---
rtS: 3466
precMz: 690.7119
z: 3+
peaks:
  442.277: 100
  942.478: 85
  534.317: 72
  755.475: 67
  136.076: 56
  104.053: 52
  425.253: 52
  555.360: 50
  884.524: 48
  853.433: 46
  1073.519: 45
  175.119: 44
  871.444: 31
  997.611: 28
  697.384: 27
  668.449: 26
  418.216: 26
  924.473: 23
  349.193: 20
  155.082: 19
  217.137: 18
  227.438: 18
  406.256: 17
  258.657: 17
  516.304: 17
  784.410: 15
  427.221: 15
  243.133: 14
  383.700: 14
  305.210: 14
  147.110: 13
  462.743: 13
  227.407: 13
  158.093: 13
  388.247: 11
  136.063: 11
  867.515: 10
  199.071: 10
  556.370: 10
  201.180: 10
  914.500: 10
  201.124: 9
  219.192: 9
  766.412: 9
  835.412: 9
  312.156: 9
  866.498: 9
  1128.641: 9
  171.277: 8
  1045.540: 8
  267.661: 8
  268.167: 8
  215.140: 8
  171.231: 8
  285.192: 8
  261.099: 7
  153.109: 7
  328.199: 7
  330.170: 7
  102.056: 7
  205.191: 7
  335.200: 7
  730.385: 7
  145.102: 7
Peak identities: y1 +R at 175.119; y4 +PGI at 442.277; y5 +L at 555.360; y6 +L at 668.449; y7 +S at 755.475; y8 +E at 884.524; y9 +L at 997.611; y10 +M at 1128.641; b1 +[+304.2054]-T at 406.256; b2 +Q at 534.317; b3 +Y at 697.384; b4 +S at 784.410; b5 +S at 871.444; b6 +A at 942.478; b7 +M at 1073.519; y1-17 at 158.093; y3-17 at 328.199; y4-17 at 425.253; y8-18 at 866.498; b2-18 at 516.304; b4-18 at 766.412; b5-18 at 853.433; b6-18 at 924.473; int. PG at 155.082; int. SL at 201.124; int. LE-28 at 215.140; int. LE at 243.133; int. LPG at 268.167; imm. E at 102.056; imm. M at 104.053; imm. Y at 136.076; intact tag at 305.210
Suggested sequence: [+304.2054]-TQYSSAMLESLLPGIR
Conf.: 0.99
Mods: an iTRAQ 8-plex tag on the N-terminus
Molecular formula: C84[13C]7H152N23[15N]O28S
Calculated mass: 2069.1134 Da
Share of listed intensity explained: 74%
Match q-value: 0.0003
Measured neutral mass: 2069.114 Da

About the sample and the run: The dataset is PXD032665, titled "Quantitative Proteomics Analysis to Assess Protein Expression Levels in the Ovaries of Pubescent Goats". The sample comes from Capra hircus. Experimental condition: strain: Anhui white goat; material: ovary; itraq mix: prepubertal and pubertal ovaries. Protein cleavage by trypsin. MS instrument: Q Exactive HF.